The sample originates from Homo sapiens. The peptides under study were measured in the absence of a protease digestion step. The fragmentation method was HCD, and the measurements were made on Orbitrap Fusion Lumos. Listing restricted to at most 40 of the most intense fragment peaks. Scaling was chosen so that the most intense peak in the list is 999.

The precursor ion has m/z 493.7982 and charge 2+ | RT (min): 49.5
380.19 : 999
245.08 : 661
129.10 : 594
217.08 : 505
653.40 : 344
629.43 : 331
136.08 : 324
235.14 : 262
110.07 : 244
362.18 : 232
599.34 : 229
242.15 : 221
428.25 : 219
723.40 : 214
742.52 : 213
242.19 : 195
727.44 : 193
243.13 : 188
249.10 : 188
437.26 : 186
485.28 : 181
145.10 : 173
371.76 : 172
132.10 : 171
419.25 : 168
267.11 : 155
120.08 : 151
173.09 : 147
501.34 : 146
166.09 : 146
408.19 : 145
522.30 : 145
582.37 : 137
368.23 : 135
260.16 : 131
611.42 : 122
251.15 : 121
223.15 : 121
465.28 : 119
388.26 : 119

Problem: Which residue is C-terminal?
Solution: Residue: leucine or isoleucine (L/I).

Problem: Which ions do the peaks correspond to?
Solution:
- 245.08: b2
- 217.08: a2
- 629.43: y5
- 599.34: b5
- 242.15: y2-H2O
- 428.25: b7^2
- 742.52: y6
- 727.44: b6
- 243.13: y2-NH3
- 485.28: p-NH3^2
- 371.76: y6^2
- 132.10: y1
- 419.25: b7-H2O^2
- 501.34: y4
- 260.16: y2
- 388.26: y3

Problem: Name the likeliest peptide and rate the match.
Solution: {"DELKLKQL": 0.99}

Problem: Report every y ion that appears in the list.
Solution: y1, y2, y3, y4, y5 and y6.

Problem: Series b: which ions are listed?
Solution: b2, b5, b6 and b7.